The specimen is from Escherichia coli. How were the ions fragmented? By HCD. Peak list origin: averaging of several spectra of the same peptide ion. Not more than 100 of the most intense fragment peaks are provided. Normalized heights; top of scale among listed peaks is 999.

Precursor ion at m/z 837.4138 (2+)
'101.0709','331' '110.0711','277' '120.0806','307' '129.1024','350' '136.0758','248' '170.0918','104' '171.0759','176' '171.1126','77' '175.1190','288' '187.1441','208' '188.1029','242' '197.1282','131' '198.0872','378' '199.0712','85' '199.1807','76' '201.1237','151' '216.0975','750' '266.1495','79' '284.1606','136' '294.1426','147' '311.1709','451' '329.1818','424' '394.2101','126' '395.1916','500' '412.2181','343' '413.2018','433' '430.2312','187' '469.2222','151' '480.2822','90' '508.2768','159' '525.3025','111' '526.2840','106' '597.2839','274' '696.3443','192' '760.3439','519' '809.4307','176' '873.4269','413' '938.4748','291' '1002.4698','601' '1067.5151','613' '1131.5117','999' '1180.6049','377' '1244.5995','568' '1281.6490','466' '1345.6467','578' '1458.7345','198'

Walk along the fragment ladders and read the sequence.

The precursor at m/z 837.4138, charge 2+, has a neutral mass of 1672.813 Da.

For the y series, read from the C-terminus and start from water plus a proton (19.018):
y1 175.1190: +156.1012 = R
y3 469.2222: +294.1032 = a gap that fits F + M(+15.99), or M + Y (order open)
y4 597.2839: +128.0617 = Q
y5 760.3439: +163.0600 = Y
y6 873.4269: +113.0830 = L/I
y7 1002.4698: +129.0429 = E
y8 1131.5117: +129.0419 = E
y9 1244.5995: +113.0878 = L/I
y10 1345.6467: +101.0472 = T
y11 1458.7345: +113.0878 = L/I
Subtracting the last y ion from MH+: 215.09 = a gap that fits N + T, or Q + S (order open)

b series, N-terminal end first, starting from the mass of a proton (1.007):
b2 216.0975: +215.0902 = a gap that fits N + T, or Q + S (order open)
b3 329.1818: +113.0843 = L/I
b4 430.2312: +101.0494 = T

These steps get as far as (215.0902 Da)LTLEELYQ(294.1032 Da)R, leaving the gaps open. I and L are not distinguished.

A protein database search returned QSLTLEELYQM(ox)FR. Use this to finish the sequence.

The gap of 215.0902 is QS, calculated 215.091.
The gap of 294.1032 is M(ox)F, calculated 294.104.
Calculated mass 1672.813 Da; observed 1672.813 Da.

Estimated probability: 0.99
Peak labels: {"101.0709": "a1", "120.0806": "imm F", "136.0758": "imm Y", "175.1190": "y1", "188.1029": "a2", "198.0872": "b2-H2O", "199.0712": "b2-NH3", "201.1237": "internal-SL", "216.0975": "b2", "311.1709": "b3-H2O", "329.1818": "b3", "412.2181": "b4-H2O", "413.2018": "b4-NH3", "430.2312": "b4", "469.2222": "y3", "525.3025": "b5-H2O", "526.2840": "b5-NH3", "597.2839": "y4", "696.3443": "y5-CH4SO", "760.3439": "y5", "809.4307": "y6-CH4SO", "873.4269": "y6", "938.4748": "y7-CH4SO", "1002.4698": "y7", "1067.5151": "y8-CH4SO", "1131.5117": "y8", "1180.6049": "y9-CH4SO", "1244.5995": "y9", "1281.6490": "y10-CH4SO", "1345.6467": "y10", "1458.7345": "y11"}